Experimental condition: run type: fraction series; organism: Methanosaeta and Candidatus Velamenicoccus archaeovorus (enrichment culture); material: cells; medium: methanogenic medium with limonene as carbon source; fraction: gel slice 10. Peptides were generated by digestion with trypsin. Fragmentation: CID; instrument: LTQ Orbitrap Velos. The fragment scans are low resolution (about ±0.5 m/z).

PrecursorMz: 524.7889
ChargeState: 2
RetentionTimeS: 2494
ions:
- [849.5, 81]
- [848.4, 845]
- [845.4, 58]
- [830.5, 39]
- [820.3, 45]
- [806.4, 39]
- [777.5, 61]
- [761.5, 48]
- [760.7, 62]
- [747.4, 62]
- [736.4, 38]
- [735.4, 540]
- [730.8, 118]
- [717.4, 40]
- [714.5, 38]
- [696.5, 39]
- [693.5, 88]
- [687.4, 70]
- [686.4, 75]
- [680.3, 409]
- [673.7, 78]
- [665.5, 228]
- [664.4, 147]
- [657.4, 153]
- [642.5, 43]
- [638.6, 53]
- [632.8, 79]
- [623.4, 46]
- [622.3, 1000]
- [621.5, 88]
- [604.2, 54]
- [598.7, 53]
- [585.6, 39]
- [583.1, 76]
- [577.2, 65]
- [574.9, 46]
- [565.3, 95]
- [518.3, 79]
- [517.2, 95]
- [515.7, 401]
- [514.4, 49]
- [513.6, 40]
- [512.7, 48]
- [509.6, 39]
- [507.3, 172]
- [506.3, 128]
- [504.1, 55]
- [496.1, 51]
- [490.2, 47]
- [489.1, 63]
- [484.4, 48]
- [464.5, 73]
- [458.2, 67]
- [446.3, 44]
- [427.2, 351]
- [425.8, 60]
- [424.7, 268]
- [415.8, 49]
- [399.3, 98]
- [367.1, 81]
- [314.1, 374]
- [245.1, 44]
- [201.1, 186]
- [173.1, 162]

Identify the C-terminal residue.
That is lysine (K).

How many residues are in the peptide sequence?
It contains 10 residues.

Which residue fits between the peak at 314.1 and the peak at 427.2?
The interval measures 113.1 and matches leucine or isoleucine (L/I), residue mass 113.1.

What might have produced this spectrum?
SILLGTEMGK
Chance of being right: 0.99

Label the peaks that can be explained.
a2	173.1
b2	201.1
b3	314.1
a4	399.3
y8^2	424.7
b4	427.2
y4-H2O	446.3
b5	484.4
parent-H2O^2	515.7
y5	565.3
y6-H2O	604.2
y6	622.3
y6 M+1	623.4
a7	686.4
b7	714.5
y7-H2O	717.4
y7	735.4
y7 M+1	736.4
y8-H2O	830.5
b8	845.4
y8	848.4
y8 M+1	849.5